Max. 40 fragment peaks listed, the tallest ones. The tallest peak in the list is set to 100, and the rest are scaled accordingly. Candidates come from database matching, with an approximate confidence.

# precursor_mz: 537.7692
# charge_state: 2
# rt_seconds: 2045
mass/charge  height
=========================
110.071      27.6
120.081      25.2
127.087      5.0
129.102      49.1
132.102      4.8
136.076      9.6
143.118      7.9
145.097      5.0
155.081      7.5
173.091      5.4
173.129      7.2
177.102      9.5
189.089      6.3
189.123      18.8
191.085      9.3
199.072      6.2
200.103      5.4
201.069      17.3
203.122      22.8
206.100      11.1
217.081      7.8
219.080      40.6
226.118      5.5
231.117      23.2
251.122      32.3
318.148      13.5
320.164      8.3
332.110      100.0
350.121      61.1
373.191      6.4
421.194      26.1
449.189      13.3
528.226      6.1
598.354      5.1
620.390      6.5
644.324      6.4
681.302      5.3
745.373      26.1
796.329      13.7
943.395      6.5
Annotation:
- 745.373: y7
- 373.191: y7²⁺
- 217.081: b2 +DT
- 199.072: b2-H2O
- 189.089: a2
Suggested sequence: DTLPSEVDKA - 0.60 / another sequence or form - 0.40

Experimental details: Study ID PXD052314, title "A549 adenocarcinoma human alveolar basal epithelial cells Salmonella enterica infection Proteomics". The study's record names Escherichia coli and Homo sapiens. The sample: strain: A549; material: cells. A protease was not used on the sample before the peptides were measured. Acquired on Orbitrap Exploris 480 with HCD.